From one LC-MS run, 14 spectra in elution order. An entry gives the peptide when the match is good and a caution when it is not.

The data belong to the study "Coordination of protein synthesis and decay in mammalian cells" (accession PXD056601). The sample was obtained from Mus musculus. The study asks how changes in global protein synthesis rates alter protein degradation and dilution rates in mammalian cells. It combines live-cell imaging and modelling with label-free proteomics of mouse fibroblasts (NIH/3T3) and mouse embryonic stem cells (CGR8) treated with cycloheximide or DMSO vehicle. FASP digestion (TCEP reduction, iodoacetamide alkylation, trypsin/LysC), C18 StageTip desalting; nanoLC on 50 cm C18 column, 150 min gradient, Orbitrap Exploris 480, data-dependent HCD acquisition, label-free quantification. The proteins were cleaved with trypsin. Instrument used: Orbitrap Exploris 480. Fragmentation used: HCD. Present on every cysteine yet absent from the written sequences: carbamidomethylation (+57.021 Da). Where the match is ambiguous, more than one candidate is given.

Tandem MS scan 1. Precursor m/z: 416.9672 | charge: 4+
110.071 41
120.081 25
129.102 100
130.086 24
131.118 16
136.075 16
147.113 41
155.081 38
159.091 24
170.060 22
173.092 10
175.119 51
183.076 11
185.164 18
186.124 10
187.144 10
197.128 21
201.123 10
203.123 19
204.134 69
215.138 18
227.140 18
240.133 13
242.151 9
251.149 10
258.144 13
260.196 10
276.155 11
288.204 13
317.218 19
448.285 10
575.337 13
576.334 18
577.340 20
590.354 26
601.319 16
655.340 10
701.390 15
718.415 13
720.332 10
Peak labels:
H immonium 110.071
y1-H2O 129.102
y1-NH3 130.086
y1 147.113
a2 173.092
b2-H2O 183.076
y2-H2O 258.144
y2 276.155
y5 655.340
Rank 1: EAE(-h2o)LKEAEKELHEK 10%; alternatively EAELKE(-h2o)AEKELHEK 10%; alternatively EAELKEAE(-h2o)KELHEK 10%; alternatively E(-h2o)AELKEAEKELHEK 10%; alternatively none of these 60%

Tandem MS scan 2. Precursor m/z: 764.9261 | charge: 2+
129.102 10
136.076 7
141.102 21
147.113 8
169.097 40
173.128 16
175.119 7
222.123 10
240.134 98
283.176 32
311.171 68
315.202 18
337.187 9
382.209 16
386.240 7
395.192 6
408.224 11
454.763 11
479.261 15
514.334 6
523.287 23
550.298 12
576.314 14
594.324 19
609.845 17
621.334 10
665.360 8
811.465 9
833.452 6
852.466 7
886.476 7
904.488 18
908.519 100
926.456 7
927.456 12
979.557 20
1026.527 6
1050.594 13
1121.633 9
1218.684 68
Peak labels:
y1-H2O 129.102
a2 141.102
y1 147.113
b2 169.097
b3-H2O 222.123
b3 240.134
a4 283.176
b4 311.171
y3 315.202
internal-PAAP 337.187
y4 386.240
internal-PPAE 395.192
b5 408.224
y9^2+ 454.763
b6 479.261
y5 514.334
internal-PPAEK 523.287
b7 550.298
internal-PPAEKA 594.324
y13^2+ 609.845
b8 621.334
y8 811.465
b11 886.476
y9 908.519
y10 979.557
y11 1050.594
y12 1121.633
y13 1218.684
Rank 1: APAAPAAAPPAEKAPAK 99%
Modified residues: none | Source protein: Histone H1.2 (H1-2, P15864)

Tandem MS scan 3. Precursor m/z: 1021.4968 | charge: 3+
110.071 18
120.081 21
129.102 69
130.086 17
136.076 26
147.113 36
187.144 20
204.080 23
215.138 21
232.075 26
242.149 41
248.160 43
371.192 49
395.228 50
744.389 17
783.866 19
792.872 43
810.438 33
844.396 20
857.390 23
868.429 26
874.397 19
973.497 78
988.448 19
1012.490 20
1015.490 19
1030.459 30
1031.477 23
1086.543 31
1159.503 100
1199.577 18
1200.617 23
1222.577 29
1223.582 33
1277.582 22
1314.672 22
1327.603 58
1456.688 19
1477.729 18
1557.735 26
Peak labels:
F immonium 120.081
y1-H2O 129.102
y1-NH3 130.086
Y immonium 136.076
y1 147.113
a2 204.080
b2 232.075
y2 248.160
y3 395.228
b14-H2O^2+ 783.866
b14^2+ 792.872
y7 810.438
b7 844.396
b15^2+ 874.397
y8 973.497
b17^2+ 988.448
p-NH3^3+ 1015.490
b9 1030.459
b10 1159.503
y10 1200.617
b22^2+ 1277.582
y11 1314.672
b12 1327.603
y12 1477.729
Rank 1: CALDLRDGEEPAKEYNNIYSTNIFTK as its M+1 isotope 99%
Modified residues: only the fixed ones | Source protein: Arylsulfatase B (Arsb, P50429)

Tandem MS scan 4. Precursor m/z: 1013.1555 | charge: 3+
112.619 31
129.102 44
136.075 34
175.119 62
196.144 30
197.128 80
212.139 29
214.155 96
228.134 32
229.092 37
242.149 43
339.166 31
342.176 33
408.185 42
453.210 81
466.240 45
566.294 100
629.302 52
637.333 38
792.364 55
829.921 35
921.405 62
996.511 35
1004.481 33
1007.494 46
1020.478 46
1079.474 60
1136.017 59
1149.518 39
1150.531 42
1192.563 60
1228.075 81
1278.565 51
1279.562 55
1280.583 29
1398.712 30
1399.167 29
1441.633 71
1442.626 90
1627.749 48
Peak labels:
Y immonium 136.075
y1 175.119
a2 214.155
internal-LN 228.134
internal-NN 229.092
b2 242.149
b3-NH3 339.166
internal-LNN 342.176
b4-NH3 453.210
y3 466.240
b5-NH3 566.294
y4 629.302
b6-NH3 637.333
y5 792.364
y6 921.405
p-NH3^3+ 1007.494
y7 1020.478
y16^2+ 1079.474
y17^2+ 1136.017
y8 1149.518
y8 13C 1150.531
y18^2+ 1192.563
y19^2+ 1228.075
y9 1278.565
y9 13C 1279.562
y10 1441.633
y10 13C 1442.626
Rank 1: QLNNLALLCQN(deam)QGKYEEVEYYYQR 40%; alternatively QLNNLALLCQNQ(deam)GKYEEVEYYYQR 30%; alternatively QLNNLALLCQ(deam)NQGKYEEVEYYYQR 20%
Source protein: Kinesin light chain 1 (Klc1, O88447)

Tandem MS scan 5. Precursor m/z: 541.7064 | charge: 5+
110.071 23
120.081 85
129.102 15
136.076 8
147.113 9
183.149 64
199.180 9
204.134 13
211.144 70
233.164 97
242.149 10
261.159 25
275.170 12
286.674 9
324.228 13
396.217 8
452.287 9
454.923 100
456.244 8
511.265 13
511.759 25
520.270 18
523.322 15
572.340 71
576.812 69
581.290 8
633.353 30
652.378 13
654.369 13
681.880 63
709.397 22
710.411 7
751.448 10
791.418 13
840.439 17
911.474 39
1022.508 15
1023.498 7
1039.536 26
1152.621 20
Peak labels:
H immonium 110.071
y1-H2O 129.102
Y immonium 136.076
y1 147.113
b6 652.378
y7 751.448
b16-H2O^2+ 911.474
b21-NH3^2+ 1152.621
Rank 1: LGRPLDPVSYNHILYTLPTLGVHK as its M+1 isotope 50%; alternatively none of these 50%

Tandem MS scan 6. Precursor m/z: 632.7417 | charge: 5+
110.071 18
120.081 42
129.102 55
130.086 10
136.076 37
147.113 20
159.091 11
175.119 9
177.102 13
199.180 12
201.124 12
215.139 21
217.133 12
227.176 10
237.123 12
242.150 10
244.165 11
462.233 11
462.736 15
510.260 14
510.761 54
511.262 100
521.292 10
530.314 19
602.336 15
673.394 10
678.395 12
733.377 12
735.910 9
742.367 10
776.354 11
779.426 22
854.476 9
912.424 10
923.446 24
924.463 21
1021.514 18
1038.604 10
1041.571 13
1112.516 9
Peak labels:
H immonium 110.071
F immonium 120.081
y1-H2O 129.102
y1-NH3 130.086
y1 147.113
b9^2+ 521.292
y13^2+ 678.395
y14^2+ 735.910
y15^2+ 779.426
b9 1041.571
Rank 1: TKEIFTHLAPFSEVSDDGGKVILNVEALK as its M+2 isotope 60%; alternatively none of these 40%

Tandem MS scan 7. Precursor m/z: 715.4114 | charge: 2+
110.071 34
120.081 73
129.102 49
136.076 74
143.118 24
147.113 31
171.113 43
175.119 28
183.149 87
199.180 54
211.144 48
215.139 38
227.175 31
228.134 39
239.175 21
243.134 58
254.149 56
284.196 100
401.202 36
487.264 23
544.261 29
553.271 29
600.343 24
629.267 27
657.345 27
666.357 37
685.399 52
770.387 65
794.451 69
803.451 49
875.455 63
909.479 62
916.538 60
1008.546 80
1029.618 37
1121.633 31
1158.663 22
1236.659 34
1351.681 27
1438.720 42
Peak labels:
y1-H2O 129.102
y1 147.113
b3-H2O 254.149
b4 401.202
y7 803.451
y8 916.538
y9 1029.618
y10 1158.663
Rank 1: GTIEILSDVQ(deam)LIK 80%; alternatively none of these 20%

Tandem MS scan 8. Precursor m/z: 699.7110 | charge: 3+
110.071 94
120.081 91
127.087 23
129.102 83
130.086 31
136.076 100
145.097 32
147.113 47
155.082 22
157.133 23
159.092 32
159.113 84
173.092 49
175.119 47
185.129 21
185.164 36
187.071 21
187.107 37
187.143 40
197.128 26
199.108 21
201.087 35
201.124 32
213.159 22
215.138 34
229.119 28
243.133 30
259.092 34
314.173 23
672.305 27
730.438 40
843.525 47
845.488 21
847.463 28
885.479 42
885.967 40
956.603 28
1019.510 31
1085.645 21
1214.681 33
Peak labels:
y1-H2O 129.102
y1-NH3 130.086
Y immonium 136.076
y1 147.113
y3^2+ 187.143
y14^2+ 845.488
Rank 1: QDYYTARQELVLNELIK as its M+1 isotope 20%; alternatively QDYYTARQELVLN(deam)ELIK 10%; alternatively VPAEGPDLVSTSLGSLTAARR 5%; alternatively none of these 65%

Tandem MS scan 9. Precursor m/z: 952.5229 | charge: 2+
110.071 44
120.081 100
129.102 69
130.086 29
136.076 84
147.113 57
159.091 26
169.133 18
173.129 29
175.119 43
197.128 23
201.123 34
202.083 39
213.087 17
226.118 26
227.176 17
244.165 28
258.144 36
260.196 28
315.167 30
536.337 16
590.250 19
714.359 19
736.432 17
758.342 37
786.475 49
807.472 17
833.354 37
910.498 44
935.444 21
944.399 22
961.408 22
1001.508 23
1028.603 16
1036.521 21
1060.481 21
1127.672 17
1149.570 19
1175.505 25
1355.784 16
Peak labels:
y1-H2O 129.102
y1-NH3 130.086
Y immonium 136.076
y1 147.113
b2 202.083
y2 260.196
b3 315.167
y8 786.475
y10 1028.603
y11 1127.672
y13 1355.784
Rank 1: SNLAYDIVQ(deam)LPTGLTGIK 90%
Modified residues: deamidation on Q9 | Source protein: Heat shock 70 kDa protein 4 (Hspa4, Q61316)

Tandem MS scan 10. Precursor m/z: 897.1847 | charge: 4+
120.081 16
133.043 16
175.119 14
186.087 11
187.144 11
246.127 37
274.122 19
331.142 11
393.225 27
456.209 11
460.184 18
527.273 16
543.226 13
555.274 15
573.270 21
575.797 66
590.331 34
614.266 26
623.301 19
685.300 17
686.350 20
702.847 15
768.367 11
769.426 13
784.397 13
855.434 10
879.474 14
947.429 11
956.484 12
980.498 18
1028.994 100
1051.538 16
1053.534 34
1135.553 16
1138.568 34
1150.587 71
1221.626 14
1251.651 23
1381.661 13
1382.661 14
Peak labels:
F immonium 120.081
a1 133.043
y1 175.119
internal-NA 186.087
a2 246.127
b2 274.122
b3 331.142
y3 393.225
b4 460.184
y9^2+ 527.273
b5 573.270
y10^2+ 575.797
b6 686.350
y6 784.397
y7 855.434
b8 947.429
y8 956.484
y19^2+ 1028.994
y9 1053.534
y21^2+ 1135.553
y10 1150.587
y11 1221.626
y12 1381.661
y12 13C 1382.661
Rank 1: CLGELICTLNAANVPAGTEVVCAPPTAYIDFAR and a sodium ion in place of a proton (+21.982 Da), position not fixed by the fragments 90%
Source protein: Triosephosphate isomerase (Tpi1, P17751)

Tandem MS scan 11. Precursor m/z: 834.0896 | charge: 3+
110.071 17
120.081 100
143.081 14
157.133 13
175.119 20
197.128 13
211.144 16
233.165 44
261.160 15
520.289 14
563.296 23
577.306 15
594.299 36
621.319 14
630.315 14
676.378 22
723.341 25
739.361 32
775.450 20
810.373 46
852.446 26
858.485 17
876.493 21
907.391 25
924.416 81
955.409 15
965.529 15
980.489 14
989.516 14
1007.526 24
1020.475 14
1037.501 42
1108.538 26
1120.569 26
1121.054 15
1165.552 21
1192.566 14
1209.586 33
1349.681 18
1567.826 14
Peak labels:
F immonium 120.081
a2 233.165
b2 261.160
y6 739.361
y7 852.446
y8 965.529
y13 1567.826
Rank 1: IFGESEQAAPLIEQLIYEQATK, carrying a sodium ion in place of a proton (+21.982 Da) at an undetermined site 40%; alternatively none of these 60%

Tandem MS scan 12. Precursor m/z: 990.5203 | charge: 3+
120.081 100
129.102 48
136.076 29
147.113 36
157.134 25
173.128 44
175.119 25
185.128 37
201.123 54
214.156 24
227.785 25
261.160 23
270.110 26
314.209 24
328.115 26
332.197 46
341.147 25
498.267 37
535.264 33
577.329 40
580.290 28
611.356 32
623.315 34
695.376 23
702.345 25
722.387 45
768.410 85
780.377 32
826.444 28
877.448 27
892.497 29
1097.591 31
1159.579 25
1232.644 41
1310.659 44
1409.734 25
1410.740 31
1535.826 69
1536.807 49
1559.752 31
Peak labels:
F immonium 120.081
a2 157.134
y1 175.119
b2 185.128
internal-TIV 314.209
b3 332.197
internal-PFSELQ 702.345
y14^2+ 768.410
y7 826.444
y10 1097.591
y24-NH3^2+ 1310.659
y14 1535.826
Rank 1: AIFLADPFSELQTPPLMGTIVMVQGHR as its M+1 isotope 60%; alternatively none of these 40%

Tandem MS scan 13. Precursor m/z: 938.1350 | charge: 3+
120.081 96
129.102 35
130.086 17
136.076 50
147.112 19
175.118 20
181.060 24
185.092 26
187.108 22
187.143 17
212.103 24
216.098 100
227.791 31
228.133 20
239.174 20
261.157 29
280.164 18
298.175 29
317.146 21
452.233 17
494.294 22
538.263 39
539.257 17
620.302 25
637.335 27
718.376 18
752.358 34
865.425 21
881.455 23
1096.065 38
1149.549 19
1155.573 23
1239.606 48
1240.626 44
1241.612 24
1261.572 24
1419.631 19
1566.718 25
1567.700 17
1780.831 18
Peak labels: none
Rank 1: unidentified

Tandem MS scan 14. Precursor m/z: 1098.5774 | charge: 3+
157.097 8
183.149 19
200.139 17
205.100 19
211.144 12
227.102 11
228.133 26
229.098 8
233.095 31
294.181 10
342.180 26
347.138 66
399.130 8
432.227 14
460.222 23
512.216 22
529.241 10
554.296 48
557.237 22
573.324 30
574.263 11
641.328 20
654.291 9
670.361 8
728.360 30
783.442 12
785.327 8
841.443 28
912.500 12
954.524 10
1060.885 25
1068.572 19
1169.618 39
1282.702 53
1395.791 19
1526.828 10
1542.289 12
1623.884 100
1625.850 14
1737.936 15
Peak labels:
a2 183.149
b2 211.144
y5 573.324
y8 912.500
Rank 1: LPPEVANFMQLVELDVSRNDIPEIPESIK as its M+1 isotope 45%; alternatively LPPEVANFMQLVELDVSRN(deam)DIPEIPESIK 5%; alternatively none of these 50%